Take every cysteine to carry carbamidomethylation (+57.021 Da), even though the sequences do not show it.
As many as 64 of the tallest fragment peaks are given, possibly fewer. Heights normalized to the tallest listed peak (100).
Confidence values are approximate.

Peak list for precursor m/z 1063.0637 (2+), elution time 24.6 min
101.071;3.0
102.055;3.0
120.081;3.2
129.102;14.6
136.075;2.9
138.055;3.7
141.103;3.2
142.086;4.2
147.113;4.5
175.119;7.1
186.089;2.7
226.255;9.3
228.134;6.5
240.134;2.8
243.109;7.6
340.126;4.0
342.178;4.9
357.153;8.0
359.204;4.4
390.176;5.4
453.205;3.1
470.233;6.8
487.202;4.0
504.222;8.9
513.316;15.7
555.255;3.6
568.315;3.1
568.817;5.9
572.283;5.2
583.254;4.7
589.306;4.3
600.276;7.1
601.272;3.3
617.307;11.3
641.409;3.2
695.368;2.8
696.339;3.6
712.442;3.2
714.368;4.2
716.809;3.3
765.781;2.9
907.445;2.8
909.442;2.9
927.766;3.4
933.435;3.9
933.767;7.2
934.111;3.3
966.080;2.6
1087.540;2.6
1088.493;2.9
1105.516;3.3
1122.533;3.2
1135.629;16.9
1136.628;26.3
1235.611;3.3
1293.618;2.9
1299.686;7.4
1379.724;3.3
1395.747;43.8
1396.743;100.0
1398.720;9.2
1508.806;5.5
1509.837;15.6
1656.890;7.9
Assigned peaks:
175.119: y1
513.316: y5
641.409: y6
712.442: y7
1135.629: y10
568.315: y10²⁺
1395.747: y12
1508.806: y13
228.134: b2
342.178: b3
470.233: b4
617.307: b5
1087.540: b9
453.205: b4-NH3
600.276: b5-NH3
589.306: a5
240.134: int(PAA)
357.153: int(NNQ)
390.176: int(NQF)
504.222: int(NNQF)
101.071: imm(Q)
120.081: imm(F)
136.075: imm(Y)
Proposed peptide: INNQFLPYPYYAKPAAVR
How sure: secure, 99%
Precursor mass error: -1.3 ppm
Matched intensity: 36%
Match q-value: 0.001
Source protein: Kappa-casein (CSN3, P02668)
Protein positions: 72-89
Taxon: Bos taurus
Stretches of unproven order: I1-N2, P7-Y8, P14-V17

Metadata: This one is from Homo sapiens. Experimental condition: material: ancient tooth. Proteolysis: trypsin. The experiment used Orbitrap Exploris 480 as its mass spectrometer.